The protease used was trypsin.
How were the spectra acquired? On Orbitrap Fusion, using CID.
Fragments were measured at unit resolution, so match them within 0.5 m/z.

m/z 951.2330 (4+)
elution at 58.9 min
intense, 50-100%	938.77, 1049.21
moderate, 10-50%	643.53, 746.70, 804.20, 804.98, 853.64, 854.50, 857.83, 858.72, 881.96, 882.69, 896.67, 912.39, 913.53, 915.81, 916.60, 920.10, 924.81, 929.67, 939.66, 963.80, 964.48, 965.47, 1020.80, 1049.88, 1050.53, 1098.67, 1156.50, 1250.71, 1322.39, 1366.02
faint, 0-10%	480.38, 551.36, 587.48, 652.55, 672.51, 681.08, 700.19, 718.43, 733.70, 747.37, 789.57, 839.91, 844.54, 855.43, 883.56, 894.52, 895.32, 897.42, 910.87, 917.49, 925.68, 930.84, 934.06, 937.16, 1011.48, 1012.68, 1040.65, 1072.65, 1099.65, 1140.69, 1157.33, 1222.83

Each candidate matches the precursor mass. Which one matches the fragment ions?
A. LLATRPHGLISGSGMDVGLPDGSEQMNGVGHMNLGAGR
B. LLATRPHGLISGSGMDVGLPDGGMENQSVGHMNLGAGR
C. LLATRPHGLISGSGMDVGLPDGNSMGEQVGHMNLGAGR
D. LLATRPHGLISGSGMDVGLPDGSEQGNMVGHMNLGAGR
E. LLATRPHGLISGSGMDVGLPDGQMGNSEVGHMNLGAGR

The answer is E.

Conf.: very strong
Fragment annotation: 938.77: b19++; 1049.21: y21++; 853.64: b17++; 804.20: b16++; 1156.50: y23++; 881.96: b18++ or y27+++; 1098.67: y22++; 912.39: y9; 746.70: b15++; 1020.80: y20++; 963.80: y19++; 929.67: b19-H2O++; 913.53: y9 13C; 1322.39: y27++; 1366.02: y28++; 587.48: y6; 910.87: y28+++; 1072.65: b10; 895.32: y9-NH3; 718.43: y7; 480.38: b9++; 1011.48: y10; 894.52: y9-H2O; 1140.69: y11; 789.57: b7